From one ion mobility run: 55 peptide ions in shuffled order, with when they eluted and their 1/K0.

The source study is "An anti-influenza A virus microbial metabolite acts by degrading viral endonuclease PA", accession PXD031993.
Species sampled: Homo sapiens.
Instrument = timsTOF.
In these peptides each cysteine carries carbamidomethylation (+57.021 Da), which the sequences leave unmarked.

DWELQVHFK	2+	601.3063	51.7	0.924
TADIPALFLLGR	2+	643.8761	82.9	0.956
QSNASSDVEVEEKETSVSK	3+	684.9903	14.0	0.940
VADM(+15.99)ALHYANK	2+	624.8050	12.6	0.967
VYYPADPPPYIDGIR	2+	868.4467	58.1	1.108
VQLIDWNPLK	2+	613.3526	69.8	0.927
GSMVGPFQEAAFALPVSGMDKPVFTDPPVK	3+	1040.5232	81.8	1.084
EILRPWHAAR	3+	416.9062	20.3	0.787
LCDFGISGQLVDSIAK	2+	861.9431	71.3	1.125
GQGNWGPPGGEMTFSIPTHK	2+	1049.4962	54.0	1.205
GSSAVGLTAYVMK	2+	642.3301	48.9	0.955
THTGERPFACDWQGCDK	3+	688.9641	21.2	0.871
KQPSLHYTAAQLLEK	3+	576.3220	33.0	0.857
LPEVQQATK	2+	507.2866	15.4	0.839
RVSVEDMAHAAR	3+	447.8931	15.9	0.786
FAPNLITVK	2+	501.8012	45.6	0.851
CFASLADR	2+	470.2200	25.6	0.813
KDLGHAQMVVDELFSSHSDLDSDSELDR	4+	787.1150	60.7	0.915
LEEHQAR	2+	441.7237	1.3	0.807
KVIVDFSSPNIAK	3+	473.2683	38.9	0.792
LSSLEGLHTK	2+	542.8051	18.5	0.920
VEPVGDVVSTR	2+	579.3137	25.8	0.910
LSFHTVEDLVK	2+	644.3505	51.5	1.002
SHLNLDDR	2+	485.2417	10.1	0.840
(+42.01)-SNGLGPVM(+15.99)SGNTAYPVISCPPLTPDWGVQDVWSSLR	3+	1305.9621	83.2	1.192
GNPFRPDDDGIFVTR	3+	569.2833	47.1	0.793
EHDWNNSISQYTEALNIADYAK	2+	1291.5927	70.8	1.327
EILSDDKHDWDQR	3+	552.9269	20.2	0.825
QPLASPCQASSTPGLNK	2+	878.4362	25.8	1.104
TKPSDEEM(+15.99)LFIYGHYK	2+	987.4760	38.2	1.158
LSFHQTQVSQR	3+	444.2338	14.9	0.779
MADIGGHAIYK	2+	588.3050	21.9	0.901
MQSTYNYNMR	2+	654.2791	20.7	0.950
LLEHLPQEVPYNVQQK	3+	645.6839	43.6	0.866
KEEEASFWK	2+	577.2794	22.8	0.891
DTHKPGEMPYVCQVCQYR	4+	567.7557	33.8	0.881
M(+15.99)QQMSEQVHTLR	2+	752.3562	13.5	1.053
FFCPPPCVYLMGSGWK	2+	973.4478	79.4	1.167
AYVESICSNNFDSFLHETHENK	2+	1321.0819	51.5	1.341
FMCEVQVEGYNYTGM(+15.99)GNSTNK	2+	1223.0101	44.0	1.264
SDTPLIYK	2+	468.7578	27.1	0.826
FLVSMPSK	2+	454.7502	41.2	0.799
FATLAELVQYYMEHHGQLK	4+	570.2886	82.7	0.844
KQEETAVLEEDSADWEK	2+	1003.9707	35.1	1.177
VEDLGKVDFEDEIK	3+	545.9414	45.7	0.847
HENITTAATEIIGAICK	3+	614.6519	67.9	0.921
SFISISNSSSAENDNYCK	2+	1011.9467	37.8	1.162
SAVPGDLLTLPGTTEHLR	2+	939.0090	60.2	1.190
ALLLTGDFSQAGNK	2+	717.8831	51.0	1.024
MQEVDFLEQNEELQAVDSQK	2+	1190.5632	60.3	1.257
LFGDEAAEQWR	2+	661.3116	44.8	0.944
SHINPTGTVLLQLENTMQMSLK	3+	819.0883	82.2	0.959
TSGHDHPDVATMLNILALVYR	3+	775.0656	85.6	0.945
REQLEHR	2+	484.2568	0.6	0.816
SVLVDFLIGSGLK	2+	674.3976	83.7	1.000